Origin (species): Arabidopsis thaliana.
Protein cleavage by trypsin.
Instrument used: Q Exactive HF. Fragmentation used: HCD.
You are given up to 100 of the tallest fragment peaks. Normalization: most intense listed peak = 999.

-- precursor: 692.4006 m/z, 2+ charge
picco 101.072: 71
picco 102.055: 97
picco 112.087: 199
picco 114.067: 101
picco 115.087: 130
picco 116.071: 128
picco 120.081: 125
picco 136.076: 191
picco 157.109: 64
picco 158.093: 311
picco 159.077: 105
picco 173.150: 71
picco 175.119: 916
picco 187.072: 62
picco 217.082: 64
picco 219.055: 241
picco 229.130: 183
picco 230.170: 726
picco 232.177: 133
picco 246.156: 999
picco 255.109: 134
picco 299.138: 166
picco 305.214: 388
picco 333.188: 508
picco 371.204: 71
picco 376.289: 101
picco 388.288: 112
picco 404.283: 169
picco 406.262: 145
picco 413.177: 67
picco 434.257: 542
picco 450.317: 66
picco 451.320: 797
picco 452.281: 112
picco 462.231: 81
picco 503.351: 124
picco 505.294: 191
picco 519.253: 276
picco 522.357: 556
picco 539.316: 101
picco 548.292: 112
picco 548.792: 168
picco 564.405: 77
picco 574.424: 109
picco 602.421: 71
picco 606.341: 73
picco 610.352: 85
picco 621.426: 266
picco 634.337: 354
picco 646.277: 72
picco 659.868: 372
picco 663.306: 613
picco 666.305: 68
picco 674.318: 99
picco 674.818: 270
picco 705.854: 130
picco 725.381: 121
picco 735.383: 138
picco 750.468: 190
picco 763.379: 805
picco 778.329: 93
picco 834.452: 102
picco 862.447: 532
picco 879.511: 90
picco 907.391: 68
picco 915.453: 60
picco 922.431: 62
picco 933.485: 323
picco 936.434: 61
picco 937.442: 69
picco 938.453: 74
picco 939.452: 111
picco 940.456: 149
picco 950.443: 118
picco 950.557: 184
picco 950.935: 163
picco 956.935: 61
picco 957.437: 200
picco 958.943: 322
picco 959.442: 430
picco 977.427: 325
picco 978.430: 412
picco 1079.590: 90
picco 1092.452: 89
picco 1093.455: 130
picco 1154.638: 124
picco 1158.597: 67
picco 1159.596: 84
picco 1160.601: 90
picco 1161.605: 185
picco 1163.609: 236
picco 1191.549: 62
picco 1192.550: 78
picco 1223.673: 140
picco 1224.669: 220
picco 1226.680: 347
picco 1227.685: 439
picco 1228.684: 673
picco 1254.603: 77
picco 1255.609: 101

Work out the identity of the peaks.
451.320 y1+ +K(+304.21), 522.357 y2+ +A, 621.426 y3+ +V, 750.468 y4+ +E, 879.511 y5+ +E, 950.557 y6+ +A, 434.257 b1+ +(+304.21)-E, 505.294 b2+ +A, 634.337 b3+ +E, 763.379 b4+ +E, 862.447 b5+ +V, 933.485 b6+ +A, 406.262 a1+, 606.341 a3+, 735.383 a4+, 834.452 a5+, 102.055 immonium E, 305.214 tag ion

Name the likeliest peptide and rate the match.
(+304.21)-EAEEVAK(+304.21) - secure, 99%
Probably mixed in: (+304.21)-FSADRVDAQDNSSEAR, 3+, precursor 691.34. Ions: 175.119 y1+, 246.156 y2+, 462.231 y4+, 539.316 b2+, 610.352 b3+, 663.306 y6+, 725.381 b4+, 778.329 y7+, 977.427 y9+, 1092.452 y10+